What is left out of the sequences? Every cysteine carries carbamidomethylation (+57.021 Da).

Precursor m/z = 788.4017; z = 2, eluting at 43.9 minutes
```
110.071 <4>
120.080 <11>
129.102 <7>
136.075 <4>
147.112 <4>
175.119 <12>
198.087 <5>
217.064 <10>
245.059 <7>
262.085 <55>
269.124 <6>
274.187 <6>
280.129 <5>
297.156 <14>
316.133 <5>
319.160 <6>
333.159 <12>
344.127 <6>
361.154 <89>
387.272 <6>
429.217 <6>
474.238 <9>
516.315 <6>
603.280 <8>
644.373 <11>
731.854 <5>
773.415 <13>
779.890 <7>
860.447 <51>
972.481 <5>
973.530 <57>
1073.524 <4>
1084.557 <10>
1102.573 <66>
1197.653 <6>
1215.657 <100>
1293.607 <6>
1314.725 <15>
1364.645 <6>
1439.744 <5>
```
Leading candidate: M[Oxidation]NVLELSEQEIVR (prob. 99%)
PTMs: oxidation on M1 | Chemical formula: C66H114N18O24S | Mass error: -5.4 ppm | Explained intensity: 85% | Bond coverage: 11 of 12 | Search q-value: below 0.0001 | Precursor neutral mass: 1574.789 Da | Order taken from the database: M1-N2
What each peak is: 1215.657 is y10, 361.154 is b3, 1102.573 is y9, 973.530 is y8, 262.085 is b2, 860.447 is y7, 1314.725 is y11, 297.156 is b3-CH4SO, 773.415 is y6, 175.119 is y1, 333.159 is a3, 644.373 is y5, 1084.557 is y9-H2O, 474.238 is b4, 603.280 is b5, 245.059 is b2-NH3, 779.890 is prec-NH3²⁺, 516.315 is y4, 387.272 is y3, 274.187 is y2, 1197.653 is y10-H2O, 344.127 is b3-NH3, 198.087 is b2-CH4SO
Likely also present: LPAGYTYEFSGLTR/2 at m/z 787.89, with 972.481 is y8, 1073.524 is y9, 1293.607 is y11, 1364.645 is y12

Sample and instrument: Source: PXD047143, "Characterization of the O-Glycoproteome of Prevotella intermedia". Organism of origin: Prevotella intermedia ATCC 25611 = DSM 20706. Experimental condition: strain: ATCC 25611. The proteins were cleaved with trypsin. Spectra were acquired on Orbitrap Fusion Lumos.